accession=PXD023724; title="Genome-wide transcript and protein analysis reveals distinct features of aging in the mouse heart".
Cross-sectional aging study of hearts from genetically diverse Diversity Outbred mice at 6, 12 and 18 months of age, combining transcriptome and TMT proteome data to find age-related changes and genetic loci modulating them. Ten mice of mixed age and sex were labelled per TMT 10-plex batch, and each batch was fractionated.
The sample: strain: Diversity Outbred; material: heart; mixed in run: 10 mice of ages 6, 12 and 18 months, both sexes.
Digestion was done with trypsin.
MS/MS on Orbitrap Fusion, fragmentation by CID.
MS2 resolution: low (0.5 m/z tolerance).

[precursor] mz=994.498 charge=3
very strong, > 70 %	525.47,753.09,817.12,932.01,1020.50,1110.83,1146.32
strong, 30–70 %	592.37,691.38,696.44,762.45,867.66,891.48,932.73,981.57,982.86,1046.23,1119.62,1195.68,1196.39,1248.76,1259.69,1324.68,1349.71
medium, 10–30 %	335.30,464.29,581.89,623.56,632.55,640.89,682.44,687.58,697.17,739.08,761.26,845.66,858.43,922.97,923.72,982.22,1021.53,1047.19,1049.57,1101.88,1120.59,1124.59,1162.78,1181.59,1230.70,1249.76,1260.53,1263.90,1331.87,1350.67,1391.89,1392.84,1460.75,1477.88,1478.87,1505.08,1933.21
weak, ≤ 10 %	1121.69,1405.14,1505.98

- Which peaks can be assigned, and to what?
  y(2) +C(+57.02)R (335.30), y(3) +E (464.29), y(4) +Q (592.37), y(5) +V (691.38), y(6) +A (762.45), y(7) +E (891.48), y(8) +E (1020.50), y(9) +V (1119.62), y(10) +E (1248.76), y(11) +T (1349.71), y(12) +Q (1477.88), b(5) (1049.57), b(5)^2 (525.47), b(6) +L (1162.78), b(6)^2 (581.89), b(7) +T (1263.90), b(7)^2 (632.55), b(8) +Q (1391.89), b(8)^2 (696.44), b(9) +L (1505.08), b(9)^2 (753.09), b(10)^2 +Q (817.12), b(11)^2 +T (867.66), b(12)^2 +E (932.01), b(13)^2 +V (981.57), b(14)^2 +E (1046.23), b(15)^2 +E (1110.83), b(16)^2 +A (1146.32), b(17)^2 +V (1195.68), b(18)^2 +Q (1259.69), b(19)^2 +E (1324.68), y(12)-NH3 (1460.75), b(15)-H2O^2 (1101.88), y(8) M+1 (1021.53), y(9) M+1 (1120.59), y(10) M+1 (1249.76), y(11) M+1 (1350.67), b(8) M+1 (1392.84), y(12) M+1 (1478.87), b(9) M+1 (1505.98)

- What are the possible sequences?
  (+229.16)-K(+229.16)MESDLTQLQTEVEEAVQEC(+57.02)R - 0.99

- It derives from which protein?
  Myosin-6 (Myh6, Q02566), residues 1731 to 1751.

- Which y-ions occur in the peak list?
  y2, y3, y4, y5, y6, y7, y8, y9, y10, y11 and y12.

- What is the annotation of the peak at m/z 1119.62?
  That peak, m/z 1119.62, is y(9): the last 9 residues (VEEAVQECR), charge 1+.

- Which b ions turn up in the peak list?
  b5, b6, b7, b8, b9, b10, b11, b12, b13, b14, b15, b16, b17, b18 and b19.